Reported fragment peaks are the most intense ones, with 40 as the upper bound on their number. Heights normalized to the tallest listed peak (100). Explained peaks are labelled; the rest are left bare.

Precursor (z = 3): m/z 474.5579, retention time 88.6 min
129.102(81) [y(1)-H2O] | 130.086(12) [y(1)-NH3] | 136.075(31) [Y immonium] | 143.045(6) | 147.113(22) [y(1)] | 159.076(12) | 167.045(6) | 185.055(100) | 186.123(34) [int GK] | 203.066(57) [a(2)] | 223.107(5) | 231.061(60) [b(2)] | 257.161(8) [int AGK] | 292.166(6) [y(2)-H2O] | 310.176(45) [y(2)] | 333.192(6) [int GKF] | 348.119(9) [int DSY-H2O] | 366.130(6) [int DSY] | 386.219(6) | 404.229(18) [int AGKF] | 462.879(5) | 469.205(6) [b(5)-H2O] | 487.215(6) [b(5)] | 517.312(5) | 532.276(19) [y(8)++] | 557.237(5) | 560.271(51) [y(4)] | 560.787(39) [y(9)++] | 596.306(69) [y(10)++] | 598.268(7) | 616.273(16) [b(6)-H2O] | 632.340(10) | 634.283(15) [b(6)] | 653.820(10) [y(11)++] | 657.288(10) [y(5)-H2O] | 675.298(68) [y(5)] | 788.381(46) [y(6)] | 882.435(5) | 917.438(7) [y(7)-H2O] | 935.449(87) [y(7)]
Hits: {"DDAGKFLDSYYK": "near certain"}
PTMs: none
Formula: C65H92N14O22
Monoisotopic mass: 1420.6511 Da
Mass error: +0.6 ppm
Explained intensity: 83%
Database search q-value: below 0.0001

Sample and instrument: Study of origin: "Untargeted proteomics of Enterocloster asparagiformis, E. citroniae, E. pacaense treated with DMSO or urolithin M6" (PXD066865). Experimental condition: material: cell lysate; treatment: vehicle (DMSO); time: 4 h. Protease: trypsin. The peptides were measured on Orbitrap Fusion.